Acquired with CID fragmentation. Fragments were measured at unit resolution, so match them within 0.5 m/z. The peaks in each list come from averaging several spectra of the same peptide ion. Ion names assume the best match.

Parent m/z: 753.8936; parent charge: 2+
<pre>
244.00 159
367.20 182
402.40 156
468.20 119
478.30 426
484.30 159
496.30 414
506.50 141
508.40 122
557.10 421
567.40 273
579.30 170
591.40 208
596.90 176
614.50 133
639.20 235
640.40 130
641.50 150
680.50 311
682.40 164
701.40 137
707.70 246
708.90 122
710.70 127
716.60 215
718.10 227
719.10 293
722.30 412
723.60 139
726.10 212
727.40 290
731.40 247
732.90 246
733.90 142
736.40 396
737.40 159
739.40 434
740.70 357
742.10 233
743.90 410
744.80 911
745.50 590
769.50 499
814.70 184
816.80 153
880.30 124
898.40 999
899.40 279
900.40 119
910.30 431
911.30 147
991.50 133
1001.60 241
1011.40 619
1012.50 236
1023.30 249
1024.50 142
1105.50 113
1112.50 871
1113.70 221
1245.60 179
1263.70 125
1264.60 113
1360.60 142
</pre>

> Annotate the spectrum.
244.00 -> y2; 468.20 -> y4; 567.40 -> y5; 682.40 -> y6; 769.50 -> y7; 898.40 -> y8; 1011.40 -> y9; 506.50 -> y9++; 1112.50 -> y10; 557.10 -> y10++; 496.30 -> b5; 1263.70 -> b12; 1360.60 -> b13; 478.30 -> b5-H2O; 591.40 -> b6-H2O; 1245.60 -> b12-H2O; 367.20 -> a4; 744.80 -> precursor-H2O++; 899.40 -> y8 iso1; 1012.50 -> y9 iso1; 1113.70 -> y10 iso1; 1264.60 -> b12 iso1

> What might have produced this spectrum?
E[Glu->pyro-Glu]LGITLESDVSHPK [firm]

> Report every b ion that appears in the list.
b5, b12 and b13.

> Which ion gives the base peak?
The ion observed at m/z 898.40 is y8. It represents the last 8 residues (ESDVSHPK), charge 1+.

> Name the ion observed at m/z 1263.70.
m/z 1263.70 is identified as b12, representing the first 12 residues (ELGITLESDVSH), charge 1+.

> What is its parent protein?
Uncharacterized RNA-binding protein C1827.05c (SPCC1827.05c, O74978), residues 240 to 253.